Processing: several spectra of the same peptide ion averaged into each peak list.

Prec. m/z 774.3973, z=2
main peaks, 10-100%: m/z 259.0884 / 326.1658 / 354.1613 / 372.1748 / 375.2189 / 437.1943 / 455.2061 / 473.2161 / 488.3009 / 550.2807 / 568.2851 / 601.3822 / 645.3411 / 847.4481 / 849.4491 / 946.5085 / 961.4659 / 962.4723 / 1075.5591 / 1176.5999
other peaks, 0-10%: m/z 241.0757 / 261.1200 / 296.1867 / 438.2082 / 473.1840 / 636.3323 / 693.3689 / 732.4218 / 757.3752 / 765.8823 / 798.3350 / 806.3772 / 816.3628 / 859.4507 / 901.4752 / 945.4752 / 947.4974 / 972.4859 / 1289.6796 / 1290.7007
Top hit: EEITIDDMLIVEK (confidence 0.99)
Modifications: none
Chemical formula: C67H114N14O25S
Order not fixed by the main ion series: V11-K13
Explained peaks: b2-H2O at 241.0757, b2 at 259.0884, b3-H2O at 354.1613, b3 at 372.1748, y3 at 375.2189, b4-H2O at 455.2061, b4 at 473.2161, y4 at 488.3009, b5-H2O at 568.2851, y5 at 601.3822, y11++ at 645.3411, y6 at 732.4218, b7-H2O at 798.3350, y7 at 847.4481, y8 at 962.4723, y9 at 1075.5591, y10 at 1176.5999, y11 at 1289.6796, y11 M+1 at 1290.7007

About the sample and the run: The sample was taken from Zea mays. Precursor fragmentation: CID.